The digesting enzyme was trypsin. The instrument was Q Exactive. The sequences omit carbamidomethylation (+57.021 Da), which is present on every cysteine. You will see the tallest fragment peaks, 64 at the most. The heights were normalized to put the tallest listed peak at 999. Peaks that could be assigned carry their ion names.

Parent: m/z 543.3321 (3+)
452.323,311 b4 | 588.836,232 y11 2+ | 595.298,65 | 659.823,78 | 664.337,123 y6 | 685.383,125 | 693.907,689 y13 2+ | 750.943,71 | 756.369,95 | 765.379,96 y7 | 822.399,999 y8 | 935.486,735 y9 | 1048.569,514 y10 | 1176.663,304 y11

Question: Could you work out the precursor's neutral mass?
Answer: From (m/z − 1.00728) × 3 we get 1626.974 Da.

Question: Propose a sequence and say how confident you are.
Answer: KLPLKILGTGELSMK
ID confidence: very high
Could also be: none found

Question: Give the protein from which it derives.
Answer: Large ribosomal subunit protein uL15c (RPL15, P25873), residues 196 to 210.

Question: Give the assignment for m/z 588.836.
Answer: The ion y11 2+ gives the peak at m/z 588.836; it corresponds to the last 11 residues (KILGTGELSMK), charge 2+.

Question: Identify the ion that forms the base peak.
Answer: It is y8 at m/z 822.399: the last 8 residues (GTGELSMK), charge 1+.

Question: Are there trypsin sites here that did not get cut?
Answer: Yes: after K1 and K5 (2 in all).